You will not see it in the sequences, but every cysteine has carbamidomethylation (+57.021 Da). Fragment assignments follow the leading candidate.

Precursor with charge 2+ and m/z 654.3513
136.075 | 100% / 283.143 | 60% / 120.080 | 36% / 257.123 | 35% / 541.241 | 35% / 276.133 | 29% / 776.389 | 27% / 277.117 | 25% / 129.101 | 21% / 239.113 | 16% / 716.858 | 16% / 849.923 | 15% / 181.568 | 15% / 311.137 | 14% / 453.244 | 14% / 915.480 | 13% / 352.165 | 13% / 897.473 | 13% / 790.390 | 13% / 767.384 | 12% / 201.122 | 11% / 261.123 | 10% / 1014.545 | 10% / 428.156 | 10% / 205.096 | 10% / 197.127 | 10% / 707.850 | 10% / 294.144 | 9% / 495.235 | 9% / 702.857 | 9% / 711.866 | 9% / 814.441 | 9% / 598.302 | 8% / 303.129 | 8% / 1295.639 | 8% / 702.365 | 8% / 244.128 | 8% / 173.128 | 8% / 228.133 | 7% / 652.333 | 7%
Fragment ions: y2 (294.14); b10 (814.44); b11 (915.48); b12 (1014.55); y2-H2O (276.13); y2-NH3 (277.12); b11-H2O (897.47); Imm-F (120.08)
Candidate: GSGGVGKSALTVQF
Posterior probability: 0.60
Alternatives: none in contention
Observed mass: 1306.688 Da

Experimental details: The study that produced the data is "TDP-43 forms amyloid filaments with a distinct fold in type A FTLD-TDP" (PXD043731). The origin of the sample is Homo sapiens. Digestion enzyme: chymotrypsin. Acquisition details: instrument Orbitrap Eclipse, fragmentation HCD.